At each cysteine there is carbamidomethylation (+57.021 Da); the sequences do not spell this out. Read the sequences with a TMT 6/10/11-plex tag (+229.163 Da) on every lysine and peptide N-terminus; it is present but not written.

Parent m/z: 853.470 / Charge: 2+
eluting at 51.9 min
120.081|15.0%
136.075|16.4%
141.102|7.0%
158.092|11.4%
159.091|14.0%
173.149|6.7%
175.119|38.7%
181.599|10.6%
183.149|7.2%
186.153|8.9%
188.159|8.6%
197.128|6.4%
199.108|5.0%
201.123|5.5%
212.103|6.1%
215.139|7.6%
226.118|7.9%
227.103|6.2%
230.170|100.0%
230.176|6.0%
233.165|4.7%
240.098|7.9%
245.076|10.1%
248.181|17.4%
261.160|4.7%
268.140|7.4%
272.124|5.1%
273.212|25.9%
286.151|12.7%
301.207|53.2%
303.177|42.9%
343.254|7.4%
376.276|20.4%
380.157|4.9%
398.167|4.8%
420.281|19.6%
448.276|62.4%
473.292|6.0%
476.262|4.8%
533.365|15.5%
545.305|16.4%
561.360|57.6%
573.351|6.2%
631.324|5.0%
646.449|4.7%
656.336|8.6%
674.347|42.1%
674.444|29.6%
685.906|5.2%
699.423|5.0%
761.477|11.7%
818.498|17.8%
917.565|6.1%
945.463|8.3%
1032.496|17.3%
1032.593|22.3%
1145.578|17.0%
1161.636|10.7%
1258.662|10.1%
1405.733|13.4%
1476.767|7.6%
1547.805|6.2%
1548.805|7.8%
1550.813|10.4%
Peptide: AFLLSGVDELEQR
Estimated probability: 99%
Modified residues: only the fixed ones
Molecular formula: C73[13C]4H125N18[15N]O24
Calculated monoisotopic mass: 1704.9249 Da
Explained intensity: 74%
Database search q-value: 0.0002
Neutral mass: 1704.925 Da
Fragment ions: imm(F) (120.08), y1-NH3 (158.09), y1 (175.12), int(LS) (201.12), whole tag (230.17), int(FL-CO) (233.17), int(DE) (245.08), int(FL) (261.16), int(GVD) (272.12), a1 (273.21), y2-NH3 (286.15), b1 (301.21), y2 (303.18), a2 (420.28), b2 (448.28), a3 (533.37), y4 (545.31), b3 (561.36), a4 (646.45), y5-H2O (656.34), y5 (674.35), b4 (674.44), b5 (761.48), b6 (818.50), b7 (917.57), y8 (945.46), y9 (1032.50), b8 (1032.59), y10 (1145.58), b9 (1161.64), y11 (1258.66), y12 (1405.73)

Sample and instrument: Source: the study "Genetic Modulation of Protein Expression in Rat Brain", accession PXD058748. Source organism: Rattus norvegicus. Recorded for this sample: material: whole brain. Proteins were cut into peptides with trypsin. MS2 spectra: HCD, acquired on Orbitrap Fusion.